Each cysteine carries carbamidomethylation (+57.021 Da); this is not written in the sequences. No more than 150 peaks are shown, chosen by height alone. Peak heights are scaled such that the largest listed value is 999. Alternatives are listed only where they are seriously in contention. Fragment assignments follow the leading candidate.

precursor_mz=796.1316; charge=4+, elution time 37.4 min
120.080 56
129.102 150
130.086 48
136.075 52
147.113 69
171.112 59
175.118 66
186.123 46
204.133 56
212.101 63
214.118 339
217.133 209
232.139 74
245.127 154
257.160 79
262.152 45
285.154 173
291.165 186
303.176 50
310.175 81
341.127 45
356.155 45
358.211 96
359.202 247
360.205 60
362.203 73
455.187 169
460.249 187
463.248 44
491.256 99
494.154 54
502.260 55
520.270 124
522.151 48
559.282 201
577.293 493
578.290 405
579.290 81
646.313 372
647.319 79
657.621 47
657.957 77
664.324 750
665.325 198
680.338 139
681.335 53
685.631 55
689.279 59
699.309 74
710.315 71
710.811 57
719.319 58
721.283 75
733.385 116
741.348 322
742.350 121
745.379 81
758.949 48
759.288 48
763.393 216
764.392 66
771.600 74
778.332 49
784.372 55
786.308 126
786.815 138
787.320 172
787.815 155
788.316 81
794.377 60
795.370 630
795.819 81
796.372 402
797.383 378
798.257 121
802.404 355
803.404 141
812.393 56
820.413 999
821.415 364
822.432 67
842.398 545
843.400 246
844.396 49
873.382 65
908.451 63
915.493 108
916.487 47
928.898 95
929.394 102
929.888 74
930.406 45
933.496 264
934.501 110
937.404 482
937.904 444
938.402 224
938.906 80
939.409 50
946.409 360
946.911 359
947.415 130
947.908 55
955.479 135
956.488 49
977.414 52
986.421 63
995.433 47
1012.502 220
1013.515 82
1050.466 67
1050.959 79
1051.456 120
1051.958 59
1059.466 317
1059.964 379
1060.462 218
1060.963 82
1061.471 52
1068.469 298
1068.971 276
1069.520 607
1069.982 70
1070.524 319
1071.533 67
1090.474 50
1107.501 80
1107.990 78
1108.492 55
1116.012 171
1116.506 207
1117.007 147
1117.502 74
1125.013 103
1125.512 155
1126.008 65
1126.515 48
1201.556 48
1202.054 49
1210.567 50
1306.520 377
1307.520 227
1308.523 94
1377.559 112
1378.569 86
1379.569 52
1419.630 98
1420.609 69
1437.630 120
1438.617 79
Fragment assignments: 147.113 = y1, 204.133 = y2, 291.165 = y3, 362.203 = y4, 463.248 = y5, 520.270 = y6, 577.293 = y7, 664.324 = y8, 763.393 = y9, 820.413 = y10, 933.496 = y11, 1437.630 = b13, 719.319 = b13²⁺, 946.409 = b18²⁺, 1068.469 = b20²⁺, 1125.013 = b21²⁺, 129.102 = y1-H2O, 130.086 = y1-NH3, 186.123 = y2-H2O, 502.260 = y6-H2O, 559.282 = y7-H2O, 646.313 = y8-H2O, 745.379 = y9-H2O, 802.404 = y10-H2O, 915.493 = y11-H2O, 1419.630 = b13-H2O, 1420.609 = b13-NH3, 710.315 = b13-H2O²⁺, 873.382 = b17-NH3²⁺, 937.404 = b18-H2O²⁺, 986.421 = b19-NH3²⁺, 1059.466 = b20-H2O²⁺, 1116.012 = b21-H2O²⁺, 1201.556 = b23-NH3²⁺, 171.112 = internal IG, 212.101 = internal PN, 217.133 = internal PF-CO, 245.127 = internal PF, 358.211 = internal PFL, 455.187 = internal PNGGE, 120.080 = F immonium, 647.319 = y8-H2O+i, 665.325 = y8+i, 710.811 = b13-H2O²⁺+i, 764.392 = y9+i, 803.404 = y10-H2O+i, 821.415 = y10+i, 934.501 = y11+i, 937.904 = b18-H2O²⁺+i, 938.402 = b18-H2O²⁺+2i, 938.906 = b18-H2O²⁺+3i, 946.911 = b18²⁺+i, 947.415 = b18²⁺+2i, 1059.964 = b20-H2O²⁺+i, 1060.462 = b20-H2O²⁺+2i, 1060.963 = b20-H2O²⁺+3i, 1068.971 = b20²⁺+i, 1116.506 = b21-H2O²⁺+i, 1117.007 = b21-H2O²⁺+2i, 1117.502 = b21-H2O²⁺+3i, 1125.512 = b21²⁺+i, 1126.008 = b21²⁺+2i, 1126.515 = b21²⁺+3i, 1202.054 = b23-NH3²⁺+i
Assignment: AGDSEQTLQNHQQPNGGEPFLIGVSGGTASGK
Confidence: 0.99
Calculated monoisotopic mass: 3180.5072 Da
Precursor error: -3.1 ppm
Backbone bonds with an ion: 14 of 31
From protein: Uridine-cytidine kinase 2 (UCK2, Q9BZX2)
Observed mass: 3180.497 Da
Order taken from the database: A1-Q13, P14-E18, P19-F20

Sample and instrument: Sample: Homo sapiens. Cleavage enzyme: trypsin. MS/MS fragmentation: HCD.